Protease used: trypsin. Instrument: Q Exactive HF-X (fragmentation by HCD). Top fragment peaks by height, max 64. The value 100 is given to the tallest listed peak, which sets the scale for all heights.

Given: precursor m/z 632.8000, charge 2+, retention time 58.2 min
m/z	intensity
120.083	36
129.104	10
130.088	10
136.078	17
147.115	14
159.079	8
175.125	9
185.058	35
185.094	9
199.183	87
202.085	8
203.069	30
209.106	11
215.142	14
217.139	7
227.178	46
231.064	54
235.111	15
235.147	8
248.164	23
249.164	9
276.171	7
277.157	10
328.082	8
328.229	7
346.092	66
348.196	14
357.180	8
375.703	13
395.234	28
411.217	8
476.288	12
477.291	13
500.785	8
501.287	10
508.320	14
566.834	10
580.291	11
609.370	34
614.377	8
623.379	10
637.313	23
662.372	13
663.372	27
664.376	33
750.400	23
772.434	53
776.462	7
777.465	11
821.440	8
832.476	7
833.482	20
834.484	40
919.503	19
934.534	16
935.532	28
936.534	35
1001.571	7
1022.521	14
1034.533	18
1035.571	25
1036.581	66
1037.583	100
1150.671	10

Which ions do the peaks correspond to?
147.115 y1, 248.164 y2, 395.234 y3, 508.320 y4, 609.370 y5, 772.434 y6, 919.503 y7, 1034.533 y8, 231.064 b2, 346.092 b3, 129.104 y1-H2O, 130.088 y1-NH3, 328.082 b3-H2O, 203.069 a2, 120.083 F immonium, 136.078 Y immonium

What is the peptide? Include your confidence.
1. DDDFYTLFTK (99%)

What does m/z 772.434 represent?
m/z 772.434 corresponds to y6, i.e. the last 6 residues (YTLFTK), charge 1+.

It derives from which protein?
DEAD/DEAH box helicase (MX635_05910, A0AAW8R907, Carnobacterium divergens), residues 454 to 463; number of other genes with the same peptide: 2.